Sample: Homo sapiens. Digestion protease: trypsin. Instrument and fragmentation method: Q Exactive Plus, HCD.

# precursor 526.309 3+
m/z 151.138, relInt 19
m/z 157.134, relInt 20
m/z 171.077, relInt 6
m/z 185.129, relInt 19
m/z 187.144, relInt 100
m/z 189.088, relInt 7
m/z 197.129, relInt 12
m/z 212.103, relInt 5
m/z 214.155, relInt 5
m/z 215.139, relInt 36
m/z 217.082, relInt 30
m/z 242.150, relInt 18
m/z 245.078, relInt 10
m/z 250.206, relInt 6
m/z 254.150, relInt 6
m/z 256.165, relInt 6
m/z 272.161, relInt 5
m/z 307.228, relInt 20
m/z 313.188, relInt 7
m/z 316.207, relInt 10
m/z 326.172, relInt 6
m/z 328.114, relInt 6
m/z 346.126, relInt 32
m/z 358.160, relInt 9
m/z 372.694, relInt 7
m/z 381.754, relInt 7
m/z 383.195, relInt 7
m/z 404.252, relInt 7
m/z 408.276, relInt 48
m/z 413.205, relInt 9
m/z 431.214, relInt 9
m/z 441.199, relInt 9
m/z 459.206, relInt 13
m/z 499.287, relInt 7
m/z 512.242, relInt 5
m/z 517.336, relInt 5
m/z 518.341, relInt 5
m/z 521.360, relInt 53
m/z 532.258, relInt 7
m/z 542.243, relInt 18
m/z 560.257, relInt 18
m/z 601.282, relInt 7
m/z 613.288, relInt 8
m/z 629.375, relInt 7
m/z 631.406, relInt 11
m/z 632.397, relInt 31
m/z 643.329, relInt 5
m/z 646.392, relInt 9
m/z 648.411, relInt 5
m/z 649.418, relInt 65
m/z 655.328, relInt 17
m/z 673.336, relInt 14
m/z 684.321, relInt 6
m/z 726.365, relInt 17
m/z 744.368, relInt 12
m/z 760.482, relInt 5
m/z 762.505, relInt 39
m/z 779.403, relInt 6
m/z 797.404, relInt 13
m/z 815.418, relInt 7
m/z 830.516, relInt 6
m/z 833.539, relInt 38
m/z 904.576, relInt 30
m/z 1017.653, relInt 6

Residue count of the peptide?
15 residues in total.

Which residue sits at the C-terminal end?
Lysine, K.

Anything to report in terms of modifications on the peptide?
Affirmative: a SILAC label on K15.

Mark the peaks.
- a2, 187.144
- y6, 649.418
- y5, 521.360
- y4, 408.276
- y7, 762.505
- y8, 833.539
- b2, 215.139
- TDE internal, 346.126
- y6-NH3, 632.397
- y9, 904.576
- TD internal, 217.082
- y3, 307.228
- LA-CO internal, 157.134
- LA internal, 185.129
- y1, 151.138
- b5, 560.257
- LQ internal, 242.150
- b5-H2O, 542.243
- b6-H2O, 655.328
- b7-H2O, 726.365
- b6, 673.336
- b8-H2O, 797.404
- LTDE internal, 459.206
- b2-H2O, 197.129
- y6-H2O, 631.406
- DE internal, 245.078
- y6-H2O++, 316.207
- b4, 431.214
- DEL internal, 358.160
- b4-H2O, 413.205
- b8, 815.418
- TD-CO internal, 189.088
- y7++, 381.754
- ALQ internal, 313.188
- a5, 532.258
- ITG-H2O internal, 254.150
- LAA internal, 256.165
- TDE-H2O internal, 328.114
- y10, 1017.653
- y2, 250.206
- LQ-CO internal, 214.155
- ITG internal, 272.161

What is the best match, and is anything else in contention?
TLTDELAALQITGVK[+4.0251]
Match confidence: 0.99

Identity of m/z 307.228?
Identity of m/z 307.228: y3 - the last 3 residues (GVK), charge 1+.

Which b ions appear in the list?
b2, b4, b5, b6 and b8.

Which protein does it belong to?
Estradiol 17-beta-dehydrogenase 11 (HSD17B11, Q8NBQ5), residues 198 to 212.